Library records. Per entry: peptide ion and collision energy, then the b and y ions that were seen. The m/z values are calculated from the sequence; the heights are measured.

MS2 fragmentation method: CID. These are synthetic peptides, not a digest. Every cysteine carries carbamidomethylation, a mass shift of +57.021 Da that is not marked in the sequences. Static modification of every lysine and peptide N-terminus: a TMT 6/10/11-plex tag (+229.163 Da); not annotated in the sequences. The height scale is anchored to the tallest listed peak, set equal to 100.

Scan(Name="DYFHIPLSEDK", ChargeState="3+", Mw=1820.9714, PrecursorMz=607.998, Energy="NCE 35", peaks={345.197: (1, "b1"), 376.276: (10, "y1"), 396.698: (100, "b4 2+"), 453.240: (28, "b5 2+"), 459.261: (77, "y6 2+"), 491.303: (11, "y2"), 501.766: (3, "b6 2+"), 508.260: (2, "b2"), 515.803: (9, "y7 2+"), 558.308: (16, "b7 2+"), 620.345: (9, "y3"), 655.329: (24, "b3"), 657.866: (5, "y9 2+"), 666.345: (3, "b9 2+"), 707.377: (39, "y4"), 723.859: (7, "b10 2+"), 792.388: (30, "b4"), 820.461: (6, "y5"), 905.472: (64, "b5"), 917.514: (73, "y6"), 1030.598: (1, "y7")})

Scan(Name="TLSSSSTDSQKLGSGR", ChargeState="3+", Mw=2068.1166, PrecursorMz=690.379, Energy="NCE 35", peaks={331.218: (4, "b1"), 376.194: (3, "y4"), 423.772: (2, "y6 2+"), 444.302: (3, "b2"), 489.278: (3, "y5"), 531.334: (100, "b3"), 588.830: (2, "y9 2+"), 618.366: (3, "b4"), 639.354: (2, "y10 2+"), 705.398: (3, "b5"), 726.386: (3, "y12 2+"), 769.902: (3, "y13 2+"), 790.930: (13, "b11 2+"), 792.430: (5, "b6"), 813.418: (9, "y14 2+"), 846.536: (2, "y6"), 847.472: (8, "b12 2+"), 869.960: (13, "y15 2+"), 875.983: (3, "b13 2+"), 893.478: (2, "b7"), 919.499: (3, "b14 2+"), 948.010: (11, "b15 2+"), 1008.505: (30, "b8"), 1061.626: (3, "y8")})

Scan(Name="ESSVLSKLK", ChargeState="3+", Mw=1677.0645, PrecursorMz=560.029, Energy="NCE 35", peaks={188.642: (3, "y1 2+"), 359.213: (25, "b1"), 376.276: (42, "y1"), 423.812: (8, "y3 2+"), 446.245: (10, "b2"), 467.328: (39, "y4 2+"), 489.360: (18, "y2"), 523.871: (27, "y5 2+"), 533.277: (12, "b3"), 573.405: (22, "y6 2+"), 595.363: (25, "b7 2+"), 616.921: (17, "y7 2+"), 632.345: (13, "b4"), 651.905: (28, "b8 2+"), 660.437: (100, "y8 2+"), 745.429: (17, "b5"), 832.461: (5, "b6"), 846.618: (3, "y3"), 933.650: (7, "y4"), 1046.734: (4, "y5"), 1145.802: (3, "y6")})